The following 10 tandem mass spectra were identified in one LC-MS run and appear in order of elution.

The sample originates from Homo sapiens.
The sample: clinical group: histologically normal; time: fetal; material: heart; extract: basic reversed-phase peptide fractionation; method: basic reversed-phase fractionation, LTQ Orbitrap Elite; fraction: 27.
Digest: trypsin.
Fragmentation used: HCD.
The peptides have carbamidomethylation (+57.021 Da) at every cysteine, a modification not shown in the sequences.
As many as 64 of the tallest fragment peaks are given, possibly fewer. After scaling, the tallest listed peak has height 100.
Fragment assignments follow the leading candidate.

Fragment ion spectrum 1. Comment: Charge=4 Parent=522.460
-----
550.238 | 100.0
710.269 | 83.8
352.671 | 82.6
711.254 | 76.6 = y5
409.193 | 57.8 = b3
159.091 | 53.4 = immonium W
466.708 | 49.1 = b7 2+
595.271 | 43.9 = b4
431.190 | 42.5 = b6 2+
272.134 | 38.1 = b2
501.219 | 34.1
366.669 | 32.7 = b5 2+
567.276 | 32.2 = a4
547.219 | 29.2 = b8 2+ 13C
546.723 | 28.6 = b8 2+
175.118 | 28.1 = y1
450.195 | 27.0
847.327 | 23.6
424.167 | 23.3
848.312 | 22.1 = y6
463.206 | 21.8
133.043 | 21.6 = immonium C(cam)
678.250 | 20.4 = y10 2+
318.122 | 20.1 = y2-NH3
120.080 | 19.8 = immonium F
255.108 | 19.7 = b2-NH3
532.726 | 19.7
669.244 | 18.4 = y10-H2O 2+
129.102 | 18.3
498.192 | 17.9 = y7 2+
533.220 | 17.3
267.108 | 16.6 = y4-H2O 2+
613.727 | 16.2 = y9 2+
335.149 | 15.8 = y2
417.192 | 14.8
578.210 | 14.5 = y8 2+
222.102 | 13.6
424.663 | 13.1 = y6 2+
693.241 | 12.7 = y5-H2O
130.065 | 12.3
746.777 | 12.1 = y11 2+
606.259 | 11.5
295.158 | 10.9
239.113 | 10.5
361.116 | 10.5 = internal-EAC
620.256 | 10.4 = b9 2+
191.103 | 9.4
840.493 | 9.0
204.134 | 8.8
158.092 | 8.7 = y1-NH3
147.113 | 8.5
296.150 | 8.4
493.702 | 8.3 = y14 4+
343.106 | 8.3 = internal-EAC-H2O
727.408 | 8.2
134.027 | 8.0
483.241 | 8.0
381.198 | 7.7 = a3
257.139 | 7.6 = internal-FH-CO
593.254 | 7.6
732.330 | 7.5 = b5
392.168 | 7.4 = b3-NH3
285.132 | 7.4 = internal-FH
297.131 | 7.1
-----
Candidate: DRHWHEACFHCSQ(deam)CR - almost certain
Mods: deamidation on Q13; Source protein: Four and a half LIM domains protein 2 (FHL2, Q14192); Location: 58-72; Species: Homo sapiens; Residues the ladder does not order: C11-Q13

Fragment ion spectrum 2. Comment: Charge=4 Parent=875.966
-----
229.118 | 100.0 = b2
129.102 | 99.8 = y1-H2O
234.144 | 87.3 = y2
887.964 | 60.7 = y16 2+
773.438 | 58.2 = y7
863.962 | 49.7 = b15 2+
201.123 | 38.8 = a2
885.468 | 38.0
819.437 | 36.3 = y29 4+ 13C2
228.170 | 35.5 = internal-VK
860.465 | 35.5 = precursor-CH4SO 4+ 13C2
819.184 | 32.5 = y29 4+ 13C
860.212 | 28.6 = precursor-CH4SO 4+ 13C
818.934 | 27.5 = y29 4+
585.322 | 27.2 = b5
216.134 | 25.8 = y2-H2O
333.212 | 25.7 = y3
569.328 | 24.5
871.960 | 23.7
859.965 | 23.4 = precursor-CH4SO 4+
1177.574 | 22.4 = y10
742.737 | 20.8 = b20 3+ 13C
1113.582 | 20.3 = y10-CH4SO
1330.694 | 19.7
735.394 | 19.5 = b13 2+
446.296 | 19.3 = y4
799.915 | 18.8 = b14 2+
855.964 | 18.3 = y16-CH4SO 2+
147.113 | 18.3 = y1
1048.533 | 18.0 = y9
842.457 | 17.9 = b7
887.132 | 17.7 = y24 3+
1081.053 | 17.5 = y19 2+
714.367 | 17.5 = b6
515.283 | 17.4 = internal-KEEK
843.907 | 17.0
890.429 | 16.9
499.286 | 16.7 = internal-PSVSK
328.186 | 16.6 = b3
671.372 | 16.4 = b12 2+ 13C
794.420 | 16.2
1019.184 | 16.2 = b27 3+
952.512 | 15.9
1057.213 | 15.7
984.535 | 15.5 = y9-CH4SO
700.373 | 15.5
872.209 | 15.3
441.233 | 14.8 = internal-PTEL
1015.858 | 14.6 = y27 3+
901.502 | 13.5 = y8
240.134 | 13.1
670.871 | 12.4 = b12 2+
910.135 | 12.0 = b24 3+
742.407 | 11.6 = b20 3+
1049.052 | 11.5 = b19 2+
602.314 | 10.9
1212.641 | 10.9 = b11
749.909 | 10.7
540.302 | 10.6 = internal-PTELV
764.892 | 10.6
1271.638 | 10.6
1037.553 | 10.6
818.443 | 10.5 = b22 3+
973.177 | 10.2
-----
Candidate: VEVKEEKPSVSKEEKPSVSKVEM(ox)QPTELVSK - almost certain
Mods: oxidation on M23; Source protein: Band 4.1-like protein 2 (EPB41L2, O43491); Location: 141-171; Species: Homo sapiens; Residues the ladder does not order: V1-E2, P8-S11, P16-S19, P25-E27

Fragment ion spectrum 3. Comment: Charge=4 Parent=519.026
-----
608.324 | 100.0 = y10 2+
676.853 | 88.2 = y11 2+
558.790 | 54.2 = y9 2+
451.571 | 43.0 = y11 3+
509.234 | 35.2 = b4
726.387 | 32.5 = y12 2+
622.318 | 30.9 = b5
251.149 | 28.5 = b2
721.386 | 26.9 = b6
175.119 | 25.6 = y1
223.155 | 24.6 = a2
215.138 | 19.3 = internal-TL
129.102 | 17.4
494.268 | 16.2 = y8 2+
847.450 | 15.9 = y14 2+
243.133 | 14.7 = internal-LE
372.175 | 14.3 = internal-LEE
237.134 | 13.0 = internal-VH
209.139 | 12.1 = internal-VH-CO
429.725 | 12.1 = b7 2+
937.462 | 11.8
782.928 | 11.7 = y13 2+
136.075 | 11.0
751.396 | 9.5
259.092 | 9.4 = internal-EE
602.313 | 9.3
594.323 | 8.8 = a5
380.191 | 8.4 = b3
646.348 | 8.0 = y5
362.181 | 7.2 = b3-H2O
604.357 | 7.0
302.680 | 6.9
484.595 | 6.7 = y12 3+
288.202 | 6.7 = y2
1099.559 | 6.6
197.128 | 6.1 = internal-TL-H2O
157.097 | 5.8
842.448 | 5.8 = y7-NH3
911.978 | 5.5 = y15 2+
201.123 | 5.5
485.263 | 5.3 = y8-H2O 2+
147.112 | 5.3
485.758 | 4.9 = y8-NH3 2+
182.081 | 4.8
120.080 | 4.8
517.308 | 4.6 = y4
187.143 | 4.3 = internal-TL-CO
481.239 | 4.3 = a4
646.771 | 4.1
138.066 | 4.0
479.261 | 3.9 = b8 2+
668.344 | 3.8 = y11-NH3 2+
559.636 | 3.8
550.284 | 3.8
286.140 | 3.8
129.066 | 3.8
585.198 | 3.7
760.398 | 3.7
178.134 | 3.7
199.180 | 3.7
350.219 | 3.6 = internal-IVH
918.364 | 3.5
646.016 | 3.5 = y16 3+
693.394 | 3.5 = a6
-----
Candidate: HLEEIVHVEQGREQTLR - almost certain
Mods: none; Source protein: AMP deaminase 2 (AMPD2, Q01433); Location: 387-403; Species: Homo sapiens; Residues the ladder does not order: Q10-R12, Q14-T15

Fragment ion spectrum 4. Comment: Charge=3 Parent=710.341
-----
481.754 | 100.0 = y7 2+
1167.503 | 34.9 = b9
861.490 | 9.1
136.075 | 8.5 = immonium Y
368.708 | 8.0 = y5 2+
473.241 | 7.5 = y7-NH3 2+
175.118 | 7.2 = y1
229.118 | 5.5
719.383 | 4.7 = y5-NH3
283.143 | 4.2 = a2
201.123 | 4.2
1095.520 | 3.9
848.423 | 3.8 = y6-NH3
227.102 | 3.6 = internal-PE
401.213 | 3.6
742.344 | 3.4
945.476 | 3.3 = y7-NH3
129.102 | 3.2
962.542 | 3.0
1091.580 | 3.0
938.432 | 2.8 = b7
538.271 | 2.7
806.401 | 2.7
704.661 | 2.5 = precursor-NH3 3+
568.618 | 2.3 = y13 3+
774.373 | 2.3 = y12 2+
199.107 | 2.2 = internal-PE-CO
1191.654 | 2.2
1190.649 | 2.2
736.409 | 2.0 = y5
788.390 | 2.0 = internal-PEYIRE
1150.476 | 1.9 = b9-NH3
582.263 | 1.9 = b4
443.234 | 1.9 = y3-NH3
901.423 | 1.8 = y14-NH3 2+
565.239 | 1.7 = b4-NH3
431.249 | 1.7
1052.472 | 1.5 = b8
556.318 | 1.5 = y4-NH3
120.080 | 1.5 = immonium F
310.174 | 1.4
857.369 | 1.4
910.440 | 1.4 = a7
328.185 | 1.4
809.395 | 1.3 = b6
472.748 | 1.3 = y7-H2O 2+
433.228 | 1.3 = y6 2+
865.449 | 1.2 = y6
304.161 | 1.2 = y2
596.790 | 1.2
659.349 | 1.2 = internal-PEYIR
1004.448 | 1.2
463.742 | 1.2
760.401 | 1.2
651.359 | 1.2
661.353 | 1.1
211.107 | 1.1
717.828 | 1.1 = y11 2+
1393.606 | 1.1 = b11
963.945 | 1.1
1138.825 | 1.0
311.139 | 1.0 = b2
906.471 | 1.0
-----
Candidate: YFDRINENDPEYIRER - almost certain
Mods: none; Source protein: Gamma-adducin (ADD3, Q9UEY8); Location: 24-39; Species: Homo sapiens; Residues the ladder does not order: Y1-F2, Y12-R14

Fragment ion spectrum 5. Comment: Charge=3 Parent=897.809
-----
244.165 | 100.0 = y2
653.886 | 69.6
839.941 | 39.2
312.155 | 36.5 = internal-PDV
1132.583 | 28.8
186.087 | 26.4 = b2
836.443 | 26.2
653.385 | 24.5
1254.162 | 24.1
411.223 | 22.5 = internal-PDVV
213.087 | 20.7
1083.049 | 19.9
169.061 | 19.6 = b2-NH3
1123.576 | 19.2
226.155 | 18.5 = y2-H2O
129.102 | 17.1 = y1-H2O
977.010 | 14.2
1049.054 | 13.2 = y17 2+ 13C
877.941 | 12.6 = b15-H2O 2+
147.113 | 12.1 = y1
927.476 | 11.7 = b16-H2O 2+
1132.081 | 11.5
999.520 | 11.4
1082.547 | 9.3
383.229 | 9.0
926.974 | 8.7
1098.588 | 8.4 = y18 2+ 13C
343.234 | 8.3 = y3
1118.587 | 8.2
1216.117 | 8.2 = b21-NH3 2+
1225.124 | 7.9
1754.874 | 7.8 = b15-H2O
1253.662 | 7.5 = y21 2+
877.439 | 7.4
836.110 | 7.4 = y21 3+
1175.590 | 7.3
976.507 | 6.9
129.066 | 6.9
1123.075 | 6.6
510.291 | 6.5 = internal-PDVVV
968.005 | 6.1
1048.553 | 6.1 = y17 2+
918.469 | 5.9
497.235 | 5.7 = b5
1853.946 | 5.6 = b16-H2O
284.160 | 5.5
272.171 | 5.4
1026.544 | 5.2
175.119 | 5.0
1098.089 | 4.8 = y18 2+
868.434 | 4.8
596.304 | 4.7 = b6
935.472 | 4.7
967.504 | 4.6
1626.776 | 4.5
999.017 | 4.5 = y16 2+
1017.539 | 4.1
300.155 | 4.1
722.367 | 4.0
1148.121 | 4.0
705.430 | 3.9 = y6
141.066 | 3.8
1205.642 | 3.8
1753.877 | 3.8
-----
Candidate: GQPDVVVKEDEEYKRVDFSKVPK - highly likely
Mods: none; Source protein: Acetyl-CoA acetyltransferase, mitochondrial (ACAT1, P24752); Location: 244-266; Species: Homo sapiens; Residues the ladder does not order: G1-Q2, P3-V5, K8-D17, F18-K20

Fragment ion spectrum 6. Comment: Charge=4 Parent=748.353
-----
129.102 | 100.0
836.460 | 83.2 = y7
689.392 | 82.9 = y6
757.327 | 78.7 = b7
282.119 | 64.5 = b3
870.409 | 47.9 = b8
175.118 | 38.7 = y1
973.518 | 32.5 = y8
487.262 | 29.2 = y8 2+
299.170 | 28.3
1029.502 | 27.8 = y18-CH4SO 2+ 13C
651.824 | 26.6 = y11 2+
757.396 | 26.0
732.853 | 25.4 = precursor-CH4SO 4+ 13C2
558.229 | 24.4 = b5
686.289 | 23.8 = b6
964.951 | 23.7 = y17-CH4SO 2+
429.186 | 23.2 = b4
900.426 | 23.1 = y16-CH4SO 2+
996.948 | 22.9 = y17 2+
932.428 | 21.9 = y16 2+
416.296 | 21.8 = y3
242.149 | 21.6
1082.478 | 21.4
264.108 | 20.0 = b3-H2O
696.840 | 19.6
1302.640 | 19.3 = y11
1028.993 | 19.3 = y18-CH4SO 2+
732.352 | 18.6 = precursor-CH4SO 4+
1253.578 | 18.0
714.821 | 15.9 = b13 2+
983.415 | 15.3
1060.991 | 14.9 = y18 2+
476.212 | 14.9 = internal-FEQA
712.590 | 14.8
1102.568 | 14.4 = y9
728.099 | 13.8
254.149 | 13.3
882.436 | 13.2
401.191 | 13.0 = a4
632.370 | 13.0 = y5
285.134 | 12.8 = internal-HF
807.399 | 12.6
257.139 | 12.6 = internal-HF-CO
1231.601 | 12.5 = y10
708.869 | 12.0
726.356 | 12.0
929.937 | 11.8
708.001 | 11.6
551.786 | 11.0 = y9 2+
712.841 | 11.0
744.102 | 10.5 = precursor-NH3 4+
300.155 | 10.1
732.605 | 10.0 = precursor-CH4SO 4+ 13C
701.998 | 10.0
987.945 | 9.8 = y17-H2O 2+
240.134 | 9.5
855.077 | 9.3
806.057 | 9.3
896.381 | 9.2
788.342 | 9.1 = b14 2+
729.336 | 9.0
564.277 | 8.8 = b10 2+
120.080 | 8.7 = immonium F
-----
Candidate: SGHFEQAIKEGEDM(ox)IAEEHFGSEKIR - almost certain
Mods: oxidation on M14; Source protein: Spectrin beta chain, non-erythrocytic 1 (SPTBN1, Q01082); Location: 691-716; Species: Homo sapiens; Residues the ladder does not order: S1-H3, G11-D13, S22-E23, K24-I25

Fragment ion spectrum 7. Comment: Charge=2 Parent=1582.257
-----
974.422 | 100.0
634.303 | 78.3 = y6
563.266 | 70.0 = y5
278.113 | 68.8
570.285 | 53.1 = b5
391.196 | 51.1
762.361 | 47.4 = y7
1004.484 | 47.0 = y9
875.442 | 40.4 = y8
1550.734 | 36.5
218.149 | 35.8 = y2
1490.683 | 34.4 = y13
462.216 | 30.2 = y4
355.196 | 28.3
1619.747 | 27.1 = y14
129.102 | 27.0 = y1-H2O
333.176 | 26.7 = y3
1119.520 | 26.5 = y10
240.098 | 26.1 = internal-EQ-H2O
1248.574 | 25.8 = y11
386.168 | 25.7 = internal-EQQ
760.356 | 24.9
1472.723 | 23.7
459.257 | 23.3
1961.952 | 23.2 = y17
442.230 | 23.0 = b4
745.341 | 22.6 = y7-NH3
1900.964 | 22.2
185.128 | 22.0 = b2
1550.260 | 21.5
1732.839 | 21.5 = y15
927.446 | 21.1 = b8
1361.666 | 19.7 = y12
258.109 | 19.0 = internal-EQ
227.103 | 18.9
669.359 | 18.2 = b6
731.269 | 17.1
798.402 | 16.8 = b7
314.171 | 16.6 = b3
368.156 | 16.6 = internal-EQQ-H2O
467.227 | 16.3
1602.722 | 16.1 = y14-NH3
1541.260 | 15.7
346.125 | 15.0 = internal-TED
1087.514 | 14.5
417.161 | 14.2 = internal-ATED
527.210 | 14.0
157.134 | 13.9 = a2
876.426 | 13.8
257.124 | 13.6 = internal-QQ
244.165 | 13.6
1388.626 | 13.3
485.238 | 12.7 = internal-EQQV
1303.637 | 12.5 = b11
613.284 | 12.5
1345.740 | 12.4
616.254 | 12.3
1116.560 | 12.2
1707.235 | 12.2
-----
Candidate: ALEQQVEEM(ox)KTQLEELEDELQATEDAK - almost certain
Mods: oxidation on M9; Source protein: Myosin-9 (MYH9, P35579); Location: 1529-1555; Species: Homo sapiens; Residues the ladder does not order: A1-L2, M9-K10, A26-K27

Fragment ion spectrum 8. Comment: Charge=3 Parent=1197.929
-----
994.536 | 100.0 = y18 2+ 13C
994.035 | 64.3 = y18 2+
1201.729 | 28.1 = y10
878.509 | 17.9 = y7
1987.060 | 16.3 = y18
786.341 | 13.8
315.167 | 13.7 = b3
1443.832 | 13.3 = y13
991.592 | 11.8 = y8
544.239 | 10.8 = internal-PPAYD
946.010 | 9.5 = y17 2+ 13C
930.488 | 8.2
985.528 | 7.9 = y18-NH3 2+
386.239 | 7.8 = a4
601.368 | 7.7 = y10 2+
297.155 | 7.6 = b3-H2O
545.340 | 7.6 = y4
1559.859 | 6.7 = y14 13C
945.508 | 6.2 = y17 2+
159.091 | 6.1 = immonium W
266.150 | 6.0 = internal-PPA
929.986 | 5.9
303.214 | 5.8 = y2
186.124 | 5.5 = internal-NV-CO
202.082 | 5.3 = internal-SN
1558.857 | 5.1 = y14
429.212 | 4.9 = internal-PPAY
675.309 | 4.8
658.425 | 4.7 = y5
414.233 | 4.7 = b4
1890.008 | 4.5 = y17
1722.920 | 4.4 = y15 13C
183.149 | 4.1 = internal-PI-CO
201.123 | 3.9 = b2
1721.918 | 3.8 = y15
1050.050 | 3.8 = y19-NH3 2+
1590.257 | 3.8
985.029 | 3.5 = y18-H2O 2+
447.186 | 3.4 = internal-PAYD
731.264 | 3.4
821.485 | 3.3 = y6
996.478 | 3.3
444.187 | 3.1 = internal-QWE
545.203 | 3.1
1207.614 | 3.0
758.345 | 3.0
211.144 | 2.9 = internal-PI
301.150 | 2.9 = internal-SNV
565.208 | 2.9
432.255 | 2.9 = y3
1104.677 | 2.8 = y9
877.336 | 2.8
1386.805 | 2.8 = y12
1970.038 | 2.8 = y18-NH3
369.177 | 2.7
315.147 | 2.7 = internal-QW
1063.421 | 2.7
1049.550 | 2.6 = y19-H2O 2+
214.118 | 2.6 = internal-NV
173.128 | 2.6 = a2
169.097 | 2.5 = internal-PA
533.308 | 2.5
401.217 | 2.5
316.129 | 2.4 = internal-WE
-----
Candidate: ISNVGEDSCTVQWEPPAYDGGQPILGYILERK - almost certain
Mods: only the fixed ones; Source protein: Myosin-binding protein C, cardiac-type (MYBPC3, Q14896); Location: 780-811; Species: Homo sapiens; Residues the ladder does not order: I1-S2, G5-E14, P16-A17, G21-Q22, R31-K32

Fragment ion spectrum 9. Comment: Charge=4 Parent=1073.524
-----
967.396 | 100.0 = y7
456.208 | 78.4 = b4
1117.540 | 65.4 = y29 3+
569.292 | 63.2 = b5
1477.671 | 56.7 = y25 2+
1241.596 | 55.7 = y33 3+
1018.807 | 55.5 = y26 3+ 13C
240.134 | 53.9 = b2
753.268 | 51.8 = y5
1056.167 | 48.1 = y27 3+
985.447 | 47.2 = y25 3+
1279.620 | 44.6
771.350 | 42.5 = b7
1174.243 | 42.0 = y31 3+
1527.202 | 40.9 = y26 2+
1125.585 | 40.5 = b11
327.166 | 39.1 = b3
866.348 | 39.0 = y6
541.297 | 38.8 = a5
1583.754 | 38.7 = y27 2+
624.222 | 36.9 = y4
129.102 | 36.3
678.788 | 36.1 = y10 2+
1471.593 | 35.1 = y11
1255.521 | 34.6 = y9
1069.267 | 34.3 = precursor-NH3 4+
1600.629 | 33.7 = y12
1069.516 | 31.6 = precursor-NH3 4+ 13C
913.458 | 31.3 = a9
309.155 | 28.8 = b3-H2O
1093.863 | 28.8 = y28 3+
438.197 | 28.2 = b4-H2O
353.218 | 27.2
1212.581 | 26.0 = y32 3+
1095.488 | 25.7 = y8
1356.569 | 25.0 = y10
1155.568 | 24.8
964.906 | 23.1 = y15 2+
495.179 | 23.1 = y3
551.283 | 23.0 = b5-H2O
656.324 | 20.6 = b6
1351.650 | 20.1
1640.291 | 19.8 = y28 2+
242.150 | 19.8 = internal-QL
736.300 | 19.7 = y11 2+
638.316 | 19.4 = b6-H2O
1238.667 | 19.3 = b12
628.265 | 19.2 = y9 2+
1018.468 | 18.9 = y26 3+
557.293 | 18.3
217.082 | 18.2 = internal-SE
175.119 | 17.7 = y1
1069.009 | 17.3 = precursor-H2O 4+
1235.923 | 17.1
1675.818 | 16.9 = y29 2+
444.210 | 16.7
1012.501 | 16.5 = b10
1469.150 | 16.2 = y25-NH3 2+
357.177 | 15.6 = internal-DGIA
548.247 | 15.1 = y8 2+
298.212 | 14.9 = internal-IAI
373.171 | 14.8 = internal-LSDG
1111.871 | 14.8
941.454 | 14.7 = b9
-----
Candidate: (pyro)-QKSELSDGIAILVGSNDRVQGVISQLEDTCKTIEECCR - almost certain
Mods: cyclisation to pyroglutamate on the N-terminus; Source protein: Tripartite motif-containing protein 55 (TRIM55, Q9BYV6); Location: 168-205; Species: Homo sapiens; Residues the ladder does not order: Q1-K2, G8-I9, G14-I23, S24-L26

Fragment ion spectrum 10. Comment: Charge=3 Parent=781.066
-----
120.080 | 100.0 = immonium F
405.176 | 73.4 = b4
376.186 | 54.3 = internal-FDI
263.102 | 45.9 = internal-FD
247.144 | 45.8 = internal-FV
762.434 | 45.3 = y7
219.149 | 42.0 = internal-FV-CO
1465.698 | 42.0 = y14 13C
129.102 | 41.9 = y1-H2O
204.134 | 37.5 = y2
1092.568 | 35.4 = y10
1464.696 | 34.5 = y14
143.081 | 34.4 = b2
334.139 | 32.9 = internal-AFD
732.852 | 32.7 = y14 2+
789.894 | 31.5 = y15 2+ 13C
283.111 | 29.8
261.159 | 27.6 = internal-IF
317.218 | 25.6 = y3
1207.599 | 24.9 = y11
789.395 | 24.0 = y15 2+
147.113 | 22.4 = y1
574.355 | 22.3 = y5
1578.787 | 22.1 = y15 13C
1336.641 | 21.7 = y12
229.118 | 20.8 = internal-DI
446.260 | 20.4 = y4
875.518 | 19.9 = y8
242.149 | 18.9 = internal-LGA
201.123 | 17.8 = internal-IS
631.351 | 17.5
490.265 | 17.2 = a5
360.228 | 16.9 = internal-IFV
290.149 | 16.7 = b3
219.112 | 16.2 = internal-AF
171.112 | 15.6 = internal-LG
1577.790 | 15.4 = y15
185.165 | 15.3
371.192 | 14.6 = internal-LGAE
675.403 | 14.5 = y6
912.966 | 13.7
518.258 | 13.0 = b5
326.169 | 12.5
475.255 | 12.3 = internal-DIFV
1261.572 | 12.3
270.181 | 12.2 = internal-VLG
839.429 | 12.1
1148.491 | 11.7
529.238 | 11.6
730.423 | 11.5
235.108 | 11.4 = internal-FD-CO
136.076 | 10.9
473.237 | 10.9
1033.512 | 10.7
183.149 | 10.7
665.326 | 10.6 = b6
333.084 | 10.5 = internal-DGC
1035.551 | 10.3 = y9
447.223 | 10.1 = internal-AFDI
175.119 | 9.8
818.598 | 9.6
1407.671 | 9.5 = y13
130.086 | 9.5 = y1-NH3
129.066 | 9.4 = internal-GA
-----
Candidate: AAFDIFVLGAEDGCISTKELGK - almost certain
Mods: only the fixed ones; Source protein: Troponin C, slow skeletal and cardiac muscles (TNNC1, P63316); Location: 22-43; Species: Homo sapiens; Residues the ladder does not order: none